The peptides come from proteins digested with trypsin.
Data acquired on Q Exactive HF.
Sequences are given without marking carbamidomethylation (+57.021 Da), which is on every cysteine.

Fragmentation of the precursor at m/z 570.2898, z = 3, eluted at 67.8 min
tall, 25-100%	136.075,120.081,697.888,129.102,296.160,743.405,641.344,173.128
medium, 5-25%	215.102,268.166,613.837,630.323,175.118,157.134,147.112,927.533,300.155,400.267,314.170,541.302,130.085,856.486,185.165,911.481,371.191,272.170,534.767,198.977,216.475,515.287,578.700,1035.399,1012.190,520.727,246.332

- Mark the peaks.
  175.118 -> y1, 272.170 -> y2, 400.267 -> y3, 515.287 -> y4, 630.323 -> y5, 743.405 -> y6, 856.486 -> y7, 927.533 -> y8, 613.837 -> y11²⁺, 296.160 -> internal ELA-H2O, 300.155 -> internal GEL, 314.170 -> internal ELA, 371.191 -> internal GELA, 120.081 -> Imm-F, 136.075 -> Imm-Y

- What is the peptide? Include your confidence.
  GDYFGELALLDDKPR (confident, 99%)

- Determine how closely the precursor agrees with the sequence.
  Since the calculated m/z is 570.2895, the error works out to +0.5 ppm.